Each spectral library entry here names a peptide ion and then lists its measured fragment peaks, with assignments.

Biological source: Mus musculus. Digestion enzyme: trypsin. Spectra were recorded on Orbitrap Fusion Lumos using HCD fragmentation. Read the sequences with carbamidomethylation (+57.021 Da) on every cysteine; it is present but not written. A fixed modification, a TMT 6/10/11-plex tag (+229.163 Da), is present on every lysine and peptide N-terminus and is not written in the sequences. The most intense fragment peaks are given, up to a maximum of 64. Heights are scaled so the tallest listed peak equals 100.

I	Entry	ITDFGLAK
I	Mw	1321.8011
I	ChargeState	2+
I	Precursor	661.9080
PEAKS
120.081 : 2% "imm(F)"
173.150 : 5%
176.160 : 3%
178.198 : 4%
178.205 : 9%
186.153 : 4%
188.160 : 4%
229.167 : 2%
230.170 : 100% "cleaved tag"
315.260 : 27% "a1"
343.255 : 30% "b1"
376.276 : 28% "y1"
402.219 : 3%
416.307 : 2% "a2"
421.172 : 2% "int(TDFG)"
444.302 : 8% "b2"
447.313 : 25% "y2"
456.339 : 5%
476.283 : 2%
487.345 : 2%
490.319 : 2%
515.303 : 2%
534.256 : 2%
557.387 : 2%
559.329 : 53% "b3"
560.397 : 7% "y3"
609.371 : 2%
617.419 : 19% "y4"
622.334 : 2%
637.387 : 5%
639.896 : 3%
652.903 : 6% "p-H2O++"
658.436 : 2%
678.402 : 4% "a4"
686.424 : 10%
686.856 : 2%
706.398 : 11% "b4"
751.377 : 2%
763.419 : 25% "b5"
764.487 : 41% "y5"
766.431 : 2%
815.897 : 2%
833.499 : 2%
848.508 : 11% "a6"
867.477 : 5%
876.503 : 23% "b6"
879.514 : 12% "y6"
919.543 : 2% "a7"
936.529 : 3%
947.540 : 14% "b7"
948.529 : 2%
962.553 : 2% "y7-H2O"
964.565 : 2%
965.551 : 9%
980.561 : 43% "y7"
1093.646 : 14%
1146.670 : 4%
1147.665 : 5%
1149.679 : 4%
1150.673 : 6%
1164.682 : 27%
1165.682 : 31%
1167.693 : 34%
1168.690 : 37%
Estimated confidence: almost certain, 99%

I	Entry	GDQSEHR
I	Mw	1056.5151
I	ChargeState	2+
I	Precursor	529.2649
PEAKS
121.274 : 5%
122.811 : 5%
134.785 : 5%
135.651 : 6%
139.524 : 5%
143.228 : 6%
147.917 : 6%
148.010 : 8%
158.092 : 7% "y1-NH3"
175.119 : 31% "y1"
175.744 : 7%
178.198 : 20%
178.204 : 100%
209.978 : 7%
211.884 : 7%
230.170 : 12% "cleaved tag"
261.914 : 8%
287.191 : 10% "b1"
312.178 : 48% "y2"
347.023 : 8%
355.304 : 9%
402.217 : 13% "b2"
409.642 : 8%
474.379 : 8%
475.264 : 8%
496.528 : 8%
525.479 : 7%
617.308 : 13% "b4"
637.778 : 9%
656.311 : 16% "y5"
718.357 : 31% "a5"
746.353 : 44% "b5"
855.412 : 9% "a6"
883.415 : 15% "b6"
899.395 : 11%
900.395 : 23%
902.403 : 20%
903.403 : 29%
Estimated confidence: almost certain, 98%

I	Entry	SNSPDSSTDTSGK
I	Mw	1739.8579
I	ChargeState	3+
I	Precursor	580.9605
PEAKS
121.797 : 2%
121.934 : 3%
123.870 : 3%
125.470 : 2%
136.076 : 3%
141.839 : 3%
151.032 : 3%
161.238 : 3%
178.201 : 100%
178.207 : 14%
187.062 : 4%
213.087 : 8% "int(PD)"
230.170 : 5% "cleaved tag"
248.028 : 4%
255.088 : 3%
278.330 : 3%
279.702 : 4%
282.109 : 5%
321.277 : 4%
339.244 : 4%
376.276 : 8% "y1"
431.245 : 5% "b2"
433.297 : 24% "y2"
490.282 : 6% "a3"
518.278 : 27% "b3"
520.329 : 20% "y3"
621.377 : 9% "y4"
704.359 : 4%
730.357 : 24% "b5"
736.405 : 10% "y5"
775.417 : 4%
799.379 : 6% "b6-H2O"
817.387 : 10% "b6"
1166.557 : 4%
1214.648 : 4%
Estimated confidence: almost certain, 99%

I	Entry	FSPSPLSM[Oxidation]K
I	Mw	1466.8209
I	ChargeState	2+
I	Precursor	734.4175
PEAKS
173.150 : 1%
175.119 : 2%
176.160 : 1%
178.199 : 8%
178.206 : 6%
183.149 : 1%
185.092 : 1%
188.160 : 2%
230.170 : 27% "cleaved tag"
260.205 : 2%
273.213 : 2%
301.244 : 3%
349.244 : 10% "a1"
376.276 : 9% "y1"
377.239 : 16% "b1"
378.745 : 1%
389.307 : 2%
433.298 : 3%
436.276 : 8% "a2"
446.261 : 1% "b2-H2O"
459.313 : 7% "y2-CH4SO"
464.271 : 19% "b2"
546.345 : 9% "y3-CH4SO"
602.364 : 1%
610.344 : 2% "y3"
620.361 : 5% "a4"
630.344 : 1% "b4-H2O"
648.356 : 10% "b4"
659.430 : 1% "y4-CH4SO"
666.409 : 2%
687.414 : 2%
693.414 : 5%
702.419 : 100% "p-CH4SO++"
717.413 : 1%
726.907 : 4%
756.482 : 18% "y5-CH4SO"
783.438 : 1%
788.450 : 5%
820.480 : 3% "y5"
830.498 : 5% "a6"
843.513 : 5% "y6-CH4SO"
858.492 : 5% "b6"
875.518 : 2%
917.529 : 4% "a7"
922.557 : 1%
940.566 : 23% "y7-CH4SO"
945.523 : 4% "b7"
1004.565 : 3% "y7"
1009.588 : 1%
1027.599 : 15% "y8-CH4SO"
1028.563 : 2% "b8-CH4SO"
1046.572 : 3%
1089.577 : 3%
1091.595 : 3% "y8"
1174.667 : 6%
1228.689 : 1%
1231.694 : 2%
1245.703 : 10%
1246.701 : 13%
1248.714 : 9%
1249.711 : 14%
1309.703 : 2%
1310.700 : 2%
1313.707 : 2%
Estimated confidence: almost certain, 99%